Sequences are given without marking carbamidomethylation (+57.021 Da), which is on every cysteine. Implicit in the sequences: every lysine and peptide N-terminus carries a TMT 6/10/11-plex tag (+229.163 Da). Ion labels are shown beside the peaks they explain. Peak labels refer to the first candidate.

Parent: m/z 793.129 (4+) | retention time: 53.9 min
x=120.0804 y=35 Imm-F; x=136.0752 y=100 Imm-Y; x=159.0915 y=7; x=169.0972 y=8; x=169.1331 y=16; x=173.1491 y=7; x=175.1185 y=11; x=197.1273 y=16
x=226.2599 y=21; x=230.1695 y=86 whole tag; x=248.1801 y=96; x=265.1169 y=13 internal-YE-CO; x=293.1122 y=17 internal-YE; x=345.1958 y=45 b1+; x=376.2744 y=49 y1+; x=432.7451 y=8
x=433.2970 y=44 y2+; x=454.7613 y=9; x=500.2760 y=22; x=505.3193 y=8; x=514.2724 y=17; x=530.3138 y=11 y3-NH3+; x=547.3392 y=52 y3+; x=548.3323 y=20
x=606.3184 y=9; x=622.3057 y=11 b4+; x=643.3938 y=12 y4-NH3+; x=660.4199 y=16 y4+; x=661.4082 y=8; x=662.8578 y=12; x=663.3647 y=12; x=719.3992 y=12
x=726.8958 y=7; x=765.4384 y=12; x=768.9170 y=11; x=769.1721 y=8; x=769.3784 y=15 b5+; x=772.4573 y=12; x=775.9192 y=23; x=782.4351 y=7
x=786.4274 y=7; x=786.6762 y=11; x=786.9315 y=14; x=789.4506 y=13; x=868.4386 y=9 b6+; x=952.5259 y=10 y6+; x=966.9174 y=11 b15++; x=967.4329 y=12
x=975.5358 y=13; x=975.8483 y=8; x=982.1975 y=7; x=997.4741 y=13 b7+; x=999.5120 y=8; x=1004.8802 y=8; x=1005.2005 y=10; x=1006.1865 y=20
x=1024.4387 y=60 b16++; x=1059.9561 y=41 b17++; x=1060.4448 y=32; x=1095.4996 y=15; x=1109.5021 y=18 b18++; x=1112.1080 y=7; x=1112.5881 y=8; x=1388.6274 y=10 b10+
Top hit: N(deam)GYGFVEFEDSRDADDAVYELNGK, secure
Elemental formula: C134[13C]8H207N31[15N]2O49 | Calculated monoisotopic mass: 3168.4929 Da | Intensity explained: 53% | Bonds covered: 14 of 23 | Species: Homo sapiens | Neutral mass: 3168.487 Da

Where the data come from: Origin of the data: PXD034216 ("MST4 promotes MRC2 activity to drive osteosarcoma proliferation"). Taxon: Homo sapiens. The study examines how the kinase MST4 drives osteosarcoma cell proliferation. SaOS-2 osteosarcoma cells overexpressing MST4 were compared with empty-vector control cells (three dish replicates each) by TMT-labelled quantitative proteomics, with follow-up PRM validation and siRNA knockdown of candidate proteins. Peptides were produced with trypsin as the protease. The mass spectrometer used was Orbitrap Fusion, with HCD as the fragmentation method.